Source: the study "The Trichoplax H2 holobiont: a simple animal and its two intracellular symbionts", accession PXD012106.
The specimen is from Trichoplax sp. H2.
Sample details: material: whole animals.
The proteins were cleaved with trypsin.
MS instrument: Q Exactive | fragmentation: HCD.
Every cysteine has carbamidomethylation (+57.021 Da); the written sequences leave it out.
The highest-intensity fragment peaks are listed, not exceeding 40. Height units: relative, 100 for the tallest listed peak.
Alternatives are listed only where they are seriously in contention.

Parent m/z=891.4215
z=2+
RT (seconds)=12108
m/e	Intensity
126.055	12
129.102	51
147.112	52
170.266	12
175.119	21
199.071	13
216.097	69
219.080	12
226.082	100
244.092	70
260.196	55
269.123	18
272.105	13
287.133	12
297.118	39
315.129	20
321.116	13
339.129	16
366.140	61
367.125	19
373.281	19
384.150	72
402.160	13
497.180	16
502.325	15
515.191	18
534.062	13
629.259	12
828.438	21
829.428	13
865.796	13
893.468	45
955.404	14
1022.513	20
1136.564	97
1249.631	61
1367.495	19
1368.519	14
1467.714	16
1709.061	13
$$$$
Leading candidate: ENASMLNENNYEILK
Conf.: very strong
PTMs: none; Elemental formula: C75H120N20O28S; Precursor mass error: -1.0 ppm; Matched intensity: 72%; Bond coverage: 11 of 14; Source protein: V-type proton ATPase subunit H (TRIADDRAFT_36227, B3S152)
Fragment ions: y1 147.112, y2 260.196, y3 373.281, y4 502.325, y7 893.468, y8 1022.513, y9 1136.564, y10 1249.631, y12 1467.714, b2 244.092, b3 315.129, b4 402.160, y1-H2O 129.102, b2-H2O 226.082, b3-H2O 297.118, b4-H2O 384.150, b5-H2O 515.191, b6-NH3 629.259, a2 216.097, a3 287.133, internal SM 219.080